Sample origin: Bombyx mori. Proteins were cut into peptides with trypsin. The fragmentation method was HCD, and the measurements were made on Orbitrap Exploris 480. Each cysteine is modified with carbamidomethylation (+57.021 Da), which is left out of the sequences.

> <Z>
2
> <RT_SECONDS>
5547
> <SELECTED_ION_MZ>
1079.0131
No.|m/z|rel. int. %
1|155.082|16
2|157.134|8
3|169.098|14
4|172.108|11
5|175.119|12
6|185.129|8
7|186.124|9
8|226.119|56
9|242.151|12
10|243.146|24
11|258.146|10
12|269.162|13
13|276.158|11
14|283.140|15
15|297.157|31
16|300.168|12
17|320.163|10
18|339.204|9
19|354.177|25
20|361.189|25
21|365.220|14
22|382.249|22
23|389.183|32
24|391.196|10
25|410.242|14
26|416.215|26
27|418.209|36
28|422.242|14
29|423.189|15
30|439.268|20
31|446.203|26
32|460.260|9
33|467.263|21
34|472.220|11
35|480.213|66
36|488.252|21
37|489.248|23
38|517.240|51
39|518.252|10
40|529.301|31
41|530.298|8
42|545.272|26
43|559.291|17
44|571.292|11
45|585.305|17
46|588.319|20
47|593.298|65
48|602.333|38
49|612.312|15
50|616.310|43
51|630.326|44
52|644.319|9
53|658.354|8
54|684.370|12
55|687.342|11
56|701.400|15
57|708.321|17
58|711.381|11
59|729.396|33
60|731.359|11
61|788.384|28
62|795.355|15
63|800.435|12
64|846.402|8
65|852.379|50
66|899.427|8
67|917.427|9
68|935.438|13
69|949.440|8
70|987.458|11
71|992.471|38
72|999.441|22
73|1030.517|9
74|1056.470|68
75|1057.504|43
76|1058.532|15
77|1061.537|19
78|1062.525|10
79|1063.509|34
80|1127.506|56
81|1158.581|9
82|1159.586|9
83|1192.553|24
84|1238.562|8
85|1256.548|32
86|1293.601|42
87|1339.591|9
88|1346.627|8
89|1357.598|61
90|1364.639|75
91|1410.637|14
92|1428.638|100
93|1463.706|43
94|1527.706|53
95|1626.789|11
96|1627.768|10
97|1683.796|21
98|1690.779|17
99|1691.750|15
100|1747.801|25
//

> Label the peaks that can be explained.
276.158 y2 +EK; 423.189 y3 +M(ox); 480.213 y4 +G; 593.298 y5 +I; 708.321 y6 +D; 795.355 y7 +S; 852.379 y8 +G; 999.441 y9 +F; 1056.470 y10 +G; 1127.506 y11 +A; 1256.548 y12 +E; 1357.598 y13 +T; 1428.638 y14 +A; 1527.706 y15 +V; 1690.779 y16 +Y; 1747.801 y17 +G; 185.129 b2 +LA; 242.151 b3 +G; 339.204 b4 +P; 410.242 b5 +A; 467.263 b6 +G; 630.326 b7 +Y; 729.396 b8 +V; 800.435 b9 +A; 1030.517 b11 +TE; 1158.581 b13 +AG; 258.146 y2-18; 416.215 y4-64; 529.301 y5-64; 731.359 y7-64; 788.384 y8-64; 992.471 y10-64; 1063.509 y11-64; 1192.553 y12-64; 1293.601 y13-64; 1339.591 y13-18; 1364.639 y14-64; 1410.637 y14-18; 1463.706 y15-64; 1683.796 y17-64; 949.440 y19-18^2; 612.312 b7-18; 711.381 b8-18; 157.134 a2; 382.249 a5; 439.268 a6; 602.333 a7; 701.400 a8; 226.119 int AGP; 283.140 int GPAG; 297.157 int AGPA; 320.163 int GYV; 389.183 int PAGY; 391.196 int AGYV; 488.252 int PAGYV; 559.291 int PAGYVA; 1159.586 b13+i

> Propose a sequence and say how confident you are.
LAGPAGYVATEAGFGSDIGM(ox)EK [confident]

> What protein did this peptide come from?
C-1-tetrahydrofolate synthase, cytoplasmic (101743494, A0A8R1WIE0), residues 656 to 677 (not unique: other genes encoding it, 1).